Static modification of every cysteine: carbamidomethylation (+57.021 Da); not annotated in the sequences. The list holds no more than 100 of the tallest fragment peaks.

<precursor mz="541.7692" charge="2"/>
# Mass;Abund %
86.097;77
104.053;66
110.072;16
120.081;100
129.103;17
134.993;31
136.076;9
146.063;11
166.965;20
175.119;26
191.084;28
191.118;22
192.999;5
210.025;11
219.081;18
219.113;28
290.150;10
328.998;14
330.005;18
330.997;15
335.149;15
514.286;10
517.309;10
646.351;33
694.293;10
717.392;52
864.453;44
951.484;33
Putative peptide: MSFAEQLTR (prob. 0.99)
Modifications: none; Elemental formula: C46H75N13O15S; Calculated monoisotopic mass: 1081.5226 Da; Cleavages seen: 7 of 8; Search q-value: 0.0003; Protein match: YecA family protein (PP_4517, Q88EE8); Protein positions: 1-9; Stretches of unproven order: L7-T8
Annotation: 175.119 [y1+], 517.309 [y4+], 646.351 [y5+], 717.392 [y6+], 864.453 [y7+], 951.484 [y8+], 219.081 [b2+], 694.293 [b6+], 191.084 [a2+], 191.118 [internal FA-CO], 219.113 [internal FA], 86.097 [imm. L/I], 104.053 [imm. M], 120.081 [imm. F]

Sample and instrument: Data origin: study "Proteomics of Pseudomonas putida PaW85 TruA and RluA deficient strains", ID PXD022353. The specimen is from Pseudomonas putida KT2440. Sample details: strain: PaW85 (KT2440 isogenic); material: whole cells; genotype: truA deletion; medium: M9 glucose + casamino acids; time: mid-log phase. Protease for the digest: trypsin. The instrument was LTQ Orbitrap XL.